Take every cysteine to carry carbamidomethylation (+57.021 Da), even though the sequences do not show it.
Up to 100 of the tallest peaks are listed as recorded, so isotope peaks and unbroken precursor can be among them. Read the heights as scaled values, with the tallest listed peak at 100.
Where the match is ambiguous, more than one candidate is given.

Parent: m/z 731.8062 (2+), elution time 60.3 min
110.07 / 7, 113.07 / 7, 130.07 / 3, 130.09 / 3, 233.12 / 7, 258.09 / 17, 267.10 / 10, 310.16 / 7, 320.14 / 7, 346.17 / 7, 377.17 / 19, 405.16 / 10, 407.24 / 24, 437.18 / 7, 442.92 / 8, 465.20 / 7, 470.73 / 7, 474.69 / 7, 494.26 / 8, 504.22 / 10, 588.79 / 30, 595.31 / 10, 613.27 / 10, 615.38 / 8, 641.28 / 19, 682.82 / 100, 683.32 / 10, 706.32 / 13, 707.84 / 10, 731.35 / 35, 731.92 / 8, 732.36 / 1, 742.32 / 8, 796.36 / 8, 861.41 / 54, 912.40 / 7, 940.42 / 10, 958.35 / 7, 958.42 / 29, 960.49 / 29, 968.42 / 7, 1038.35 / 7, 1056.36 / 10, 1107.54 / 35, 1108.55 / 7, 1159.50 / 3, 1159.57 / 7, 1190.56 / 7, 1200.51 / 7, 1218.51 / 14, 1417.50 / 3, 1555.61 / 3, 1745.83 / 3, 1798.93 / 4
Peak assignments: 110.07 H immonium, 130.09 y1-17, 258.09 b3-98, 405.16 b4-98, 407.24 y3, 494.26 y4, 504.22 b5-98, 588.79 y10-98^2+, 595.31 y5, 641.28 b6-98, 682.82 prec-98^2+, 683.32 prec-98^2+ isotope, 861.41 y7, 958.42 b9-98, 960.49 y8, 1107.54 y9, 1108.55 y9 isotope, 1218.51 b11-98
Best match: GMS(ph)FVHETSPYK
Confidence in the match: 99%
Mods: phosphorylation on S3; Elemental formula: C62H92N15O22PS; Precursor mass error: -1.4 ppm; Explained intensity: 59%; Bond coverage: 6 of 11; Measured neutral mass: 1461.598 Da

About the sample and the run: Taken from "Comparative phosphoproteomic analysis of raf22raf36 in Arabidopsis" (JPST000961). Sample organism: Arabidopsis thaliana. The digesting enzyme was trypsin. The spectra were recorded on TripleTOF 5600.